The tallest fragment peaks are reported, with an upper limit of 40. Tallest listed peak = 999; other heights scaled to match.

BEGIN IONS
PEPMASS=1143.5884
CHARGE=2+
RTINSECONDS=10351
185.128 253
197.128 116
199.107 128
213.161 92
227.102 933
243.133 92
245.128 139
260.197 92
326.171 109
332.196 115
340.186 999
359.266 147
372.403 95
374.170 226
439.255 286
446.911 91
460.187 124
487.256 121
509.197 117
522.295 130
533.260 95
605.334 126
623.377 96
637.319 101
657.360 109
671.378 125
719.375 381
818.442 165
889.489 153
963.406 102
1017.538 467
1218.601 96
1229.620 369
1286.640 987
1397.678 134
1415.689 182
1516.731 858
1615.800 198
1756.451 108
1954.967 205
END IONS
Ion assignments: 260.197 [y2]; 359.266 [y3]; 605.334 [y5]; 719.375 [y6]; 818.442 [y7]; 889.489 [y8]; 1017.538 [y10]; 1229.620 [y12]; 1286.640 [y13]; 1415.689 [y14]; 1516.731 [y15]; 1615.800 [y16]; 1954.967 [y19]; 185.128 [b2]; 332.196 [b3]; 671.378 [b6]; 1397.678 [b14]; 199.107 [int(PE-CO)]; 213.161 [int(LV)]; 227.102 [int(PE)]; 243.133 [int(EL)]; 245.128 [int(FP)]; 340.186 [int(PEL)]; 374.170 [int(FPE)]; 439.255 [int(PELV)]; 460.187 [int(VNMD)]; 487.256 [int(LFPE)]
Call: ALFPELVTEGPDGAAVNMDVLK
Confidence in the match: firm
Close rivals: none
PTMs: none | Elemental formula: C102H164N24O33S | Error: +0.4 ppm | Source protein: site-specific DNA-methyltransferase (adenine-specific) (mod, Q8KDY6) | Residues the ladder does not order: A1-L2, P4-L6, P11-D12, G13-A14, M18-D19, L21-K22

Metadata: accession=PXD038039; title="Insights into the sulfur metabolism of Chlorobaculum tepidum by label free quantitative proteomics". Species sampled: Chlorobaculum tepidum TLS. Sample details: material: whole cell lysate; time: 20 hours post incubation. Digestion: trypsin. The peptide ions were fragmented by HCD.